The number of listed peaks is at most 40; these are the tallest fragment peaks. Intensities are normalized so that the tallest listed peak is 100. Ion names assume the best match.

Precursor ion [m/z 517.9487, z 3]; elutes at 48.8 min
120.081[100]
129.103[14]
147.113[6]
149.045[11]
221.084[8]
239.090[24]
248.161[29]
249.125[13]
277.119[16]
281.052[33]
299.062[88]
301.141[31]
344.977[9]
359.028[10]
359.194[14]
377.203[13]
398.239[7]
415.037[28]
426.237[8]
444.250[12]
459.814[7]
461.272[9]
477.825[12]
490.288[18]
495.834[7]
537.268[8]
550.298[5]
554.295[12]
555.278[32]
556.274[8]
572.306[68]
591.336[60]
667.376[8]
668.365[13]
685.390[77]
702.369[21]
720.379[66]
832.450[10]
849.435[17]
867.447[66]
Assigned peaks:
147.113  y1 +K
248.161  y2 +T
377.203  y3 +E
490.288  y4 +L
591.336  y5 +T
720.379  y6 +E
867.447  y7 +F
444.250  b4
572.306  b5 +Q
685.390  b6 +I
832.450  b7 +F
129.103  y1-H2O
359.194  y3-H2O
702.369  y6-H2O
849.435  y7-H2O
426.237  b4-H2O
554.295  b5-H2O
555.278  b5-NH3
667.376  b6-H2O
668.365  b6-NH3
249.125  internal-FE-CO
277.119  internal-FE
120.081  imm(F)
Proposed peptides:
1. KSLDQIFETLETK: 99%
Calculated monoisotopic mass: 1550.8192 Da
Cleavages seen: 9 of 12
From protein: Cell division cycle-associated protein 4 (CDCA4, Q9BXL8)
Taxon: Homo sapiens
Measured neutral mass: 1550.824 Da

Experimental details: The sample was prepared from Homo sapiens. The fragments were produced by HCD.